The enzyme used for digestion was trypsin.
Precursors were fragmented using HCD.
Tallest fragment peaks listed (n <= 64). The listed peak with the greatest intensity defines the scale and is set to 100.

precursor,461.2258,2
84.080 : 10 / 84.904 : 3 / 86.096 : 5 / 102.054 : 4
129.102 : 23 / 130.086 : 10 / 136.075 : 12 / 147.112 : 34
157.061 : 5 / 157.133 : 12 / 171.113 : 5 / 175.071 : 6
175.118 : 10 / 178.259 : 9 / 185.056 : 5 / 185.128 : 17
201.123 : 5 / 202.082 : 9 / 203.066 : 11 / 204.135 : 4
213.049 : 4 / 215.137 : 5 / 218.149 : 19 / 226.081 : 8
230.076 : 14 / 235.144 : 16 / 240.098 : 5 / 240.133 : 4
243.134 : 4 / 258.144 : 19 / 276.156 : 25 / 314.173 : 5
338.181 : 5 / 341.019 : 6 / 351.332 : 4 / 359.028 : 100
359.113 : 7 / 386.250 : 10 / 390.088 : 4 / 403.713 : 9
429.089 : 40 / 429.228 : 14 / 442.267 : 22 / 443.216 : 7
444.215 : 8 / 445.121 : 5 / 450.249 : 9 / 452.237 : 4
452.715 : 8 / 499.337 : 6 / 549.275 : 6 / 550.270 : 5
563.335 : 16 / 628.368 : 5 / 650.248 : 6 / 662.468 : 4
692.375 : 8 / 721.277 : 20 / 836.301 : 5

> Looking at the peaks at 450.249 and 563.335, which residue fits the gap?
Between the peaks lies a gap of 113.086, matching leucine or isoleucine (L/I), for which the residue mass is 113.084.

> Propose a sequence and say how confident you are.
DNEIM(+15.99)KR - 99%

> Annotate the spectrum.
  84.080 imm(K-NH3)
  86.096 imm(L/I)
  102.054 imm(E)
  175.118 y1
  202.082 a2
  213.049 b2-NH3
  230.076 b2
  338.181 y5-NH3++
  386.250 y3-CH4SO
  403.713 y6++
  429.228 prec-CH4SO++
  450.249 y3
  452.715 prec-NH3++
  499.337 y4-CH4SO
  563.335 y4
  692.375 y5

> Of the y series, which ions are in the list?
y1, y3, y4, y5 and y6.

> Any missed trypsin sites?
1 left uncut: after K6.

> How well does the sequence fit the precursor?
The computed m/z is 461.2266; the error is therefore -1.6 ppm.